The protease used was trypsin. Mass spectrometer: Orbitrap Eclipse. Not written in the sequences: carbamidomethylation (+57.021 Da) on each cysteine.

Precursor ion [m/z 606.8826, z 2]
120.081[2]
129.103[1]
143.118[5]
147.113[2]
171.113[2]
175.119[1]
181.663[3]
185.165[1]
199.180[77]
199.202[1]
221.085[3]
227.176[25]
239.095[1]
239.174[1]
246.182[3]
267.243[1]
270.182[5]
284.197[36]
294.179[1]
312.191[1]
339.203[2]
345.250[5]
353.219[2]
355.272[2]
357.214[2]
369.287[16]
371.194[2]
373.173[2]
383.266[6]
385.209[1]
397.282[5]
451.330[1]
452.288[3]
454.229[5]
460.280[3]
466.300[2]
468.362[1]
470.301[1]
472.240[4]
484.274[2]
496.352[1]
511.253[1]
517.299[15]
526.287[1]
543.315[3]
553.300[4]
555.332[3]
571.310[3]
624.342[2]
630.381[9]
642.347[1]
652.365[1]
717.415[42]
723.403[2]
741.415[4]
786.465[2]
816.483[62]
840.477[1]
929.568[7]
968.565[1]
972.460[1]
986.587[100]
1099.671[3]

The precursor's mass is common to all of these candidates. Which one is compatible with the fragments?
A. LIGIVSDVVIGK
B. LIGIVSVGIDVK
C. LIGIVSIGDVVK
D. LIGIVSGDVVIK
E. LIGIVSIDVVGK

Choice C (LIGIVSIGDVVK). In terms of matched b and y ions, the counts are 11 for A, 12 for B, 15 for C, 11 for D and 12 for E.

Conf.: 99%
Ion assignments:
m/z 986.587: y_10
m/z 199.180: a_2
m/z 816.483: y_8
m/z 717.415: y_7
m/z 284.197: b_3
m/z 227.176: b_2
m/z 369.287: a_4
m/z 517.299: y_5
m/z 630.381: y_6
m/z 929.568: y_9
m/z 383.266: internal-IGIV
m/z 345.250: y_3
m/z 143.118: internal-IG-CO
m/z 397.282: b_4
m/z 270.182: internal-GIV
m/z 1099.671: y_11
m/z 460.280: y_4
m/z 246.182: y_2
m/z 357.214: internal-GIVS
m/z 371.194: internal-GDVV
m/z 373.173: internal-SIGD
m/z 147.113: y_1
m/z 171.113: internal-IG
m/z 496.352: b_5
m/z 385.209: internal-IGDV
m/z 129.103: y_1-H2O